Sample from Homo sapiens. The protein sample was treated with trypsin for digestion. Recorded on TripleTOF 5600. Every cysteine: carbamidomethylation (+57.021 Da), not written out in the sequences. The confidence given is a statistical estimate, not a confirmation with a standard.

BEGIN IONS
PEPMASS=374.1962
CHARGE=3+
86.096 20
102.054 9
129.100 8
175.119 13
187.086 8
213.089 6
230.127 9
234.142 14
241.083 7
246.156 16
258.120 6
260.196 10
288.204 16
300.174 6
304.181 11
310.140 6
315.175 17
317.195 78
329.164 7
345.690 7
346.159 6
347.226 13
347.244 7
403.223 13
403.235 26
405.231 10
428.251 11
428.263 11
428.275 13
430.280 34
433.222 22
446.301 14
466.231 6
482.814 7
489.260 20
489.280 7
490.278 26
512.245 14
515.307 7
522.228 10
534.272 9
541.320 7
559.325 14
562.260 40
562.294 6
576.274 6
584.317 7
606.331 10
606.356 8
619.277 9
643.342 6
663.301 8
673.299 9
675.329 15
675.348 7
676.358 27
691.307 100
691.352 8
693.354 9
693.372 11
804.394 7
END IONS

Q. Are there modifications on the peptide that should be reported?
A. No modification to report.

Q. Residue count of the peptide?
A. 9 residues in total.

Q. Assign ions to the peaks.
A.
175.119: y1
246.156: y2
317.195: y3
430.280: y4
559.325: y5
230.127: y6 3+
304.181: b2
433.222: b3
562.260: b4
691.307: b5
346.159: b5 2+
804.394: b6
300.174: y3-NH3
541.320: y5-H2O
673.299: b5-H2O
405.231: a3
534.272: a4
86.096: Imm-L/I
102.054: Imm-E

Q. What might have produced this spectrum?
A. RFEEELAAR, probability 99%